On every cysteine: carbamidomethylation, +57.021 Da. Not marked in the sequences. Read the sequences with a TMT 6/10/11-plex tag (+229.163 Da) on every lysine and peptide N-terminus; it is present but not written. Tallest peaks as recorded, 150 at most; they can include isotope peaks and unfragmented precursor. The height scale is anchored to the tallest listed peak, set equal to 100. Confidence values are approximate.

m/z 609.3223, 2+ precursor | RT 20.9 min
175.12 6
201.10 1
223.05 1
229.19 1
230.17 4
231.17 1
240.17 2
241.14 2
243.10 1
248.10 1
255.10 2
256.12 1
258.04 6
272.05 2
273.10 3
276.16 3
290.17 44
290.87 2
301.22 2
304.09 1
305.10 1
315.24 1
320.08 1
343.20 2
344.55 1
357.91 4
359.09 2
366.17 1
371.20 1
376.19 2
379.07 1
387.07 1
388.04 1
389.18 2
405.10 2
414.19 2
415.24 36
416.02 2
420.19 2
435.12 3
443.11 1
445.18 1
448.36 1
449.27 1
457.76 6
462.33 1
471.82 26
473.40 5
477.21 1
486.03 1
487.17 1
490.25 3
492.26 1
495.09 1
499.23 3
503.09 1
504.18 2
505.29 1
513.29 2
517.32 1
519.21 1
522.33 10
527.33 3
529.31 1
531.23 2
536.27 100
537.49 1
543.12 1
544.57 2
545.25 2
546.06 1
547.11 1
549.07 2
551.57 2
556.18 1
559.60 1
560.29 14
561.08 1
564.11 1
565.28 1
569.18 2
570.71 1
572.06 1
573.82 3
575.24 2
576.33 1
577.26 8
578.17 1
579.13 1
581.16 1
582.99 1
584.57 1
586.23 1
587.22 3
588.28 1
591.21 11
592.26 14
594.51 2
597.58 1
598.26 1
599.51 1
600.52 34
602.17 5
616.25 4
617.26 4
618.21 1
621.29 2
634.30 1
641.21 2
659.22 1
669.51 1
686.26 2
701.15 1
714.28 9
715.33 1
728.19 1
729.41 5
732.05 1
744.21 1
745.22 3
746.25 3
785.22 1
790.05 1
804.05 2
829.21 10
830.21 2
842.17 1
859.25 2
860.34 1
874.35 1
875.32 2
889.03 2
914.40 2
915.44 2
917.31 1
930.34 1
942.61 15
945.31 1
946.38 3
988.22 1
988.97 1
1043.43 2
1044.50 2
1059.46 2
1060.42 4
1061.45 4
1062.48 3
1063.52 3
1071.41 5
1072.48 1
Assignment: AIYHDLEQ
Est. probability: 0.99
PTMs: only the fixed ones | Precursor error: +0.8 ppm | Explained intensity: 50% | Specificity: one end was not made by the enzyme
Labelled peaks:
536.27	b7 2+
415.24	b5 2+
600.52	prec-H2O 2+
471.82	b6 2+
942.61	b6
560.29	b3-NH3
829.21	b5
714.28	b4
577.26	b3
258.04	y2-H2O
1071.41	b7
273.10	a1
504.18	y4
830.21	b5 M+1
414.19	b2
641.21	y5
1043.43	a7
389.18	y3
301.22	b1
1072.48	b7 M+1
578.17	b3 M+1
715.33	b4 M+1
505.29	y4 M+1

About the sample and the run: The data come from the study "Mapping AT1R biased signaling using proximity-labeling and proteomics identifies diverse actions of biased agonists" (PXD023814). The sample is from Homo sapiens. Recorded for this sample: material: cells (streptavidin-enriched proximity-labeled proteins); genotype: doxycycline-inducible AT1R-APEX overexpression; extract: biotin-streptavidin enrichment; method: TMT multiplexed labeling, Orbitrap. Proteolytic enzyme: trypsin. The fragments were produced by CID. Fragment m/z values are accurate only to about 0.5.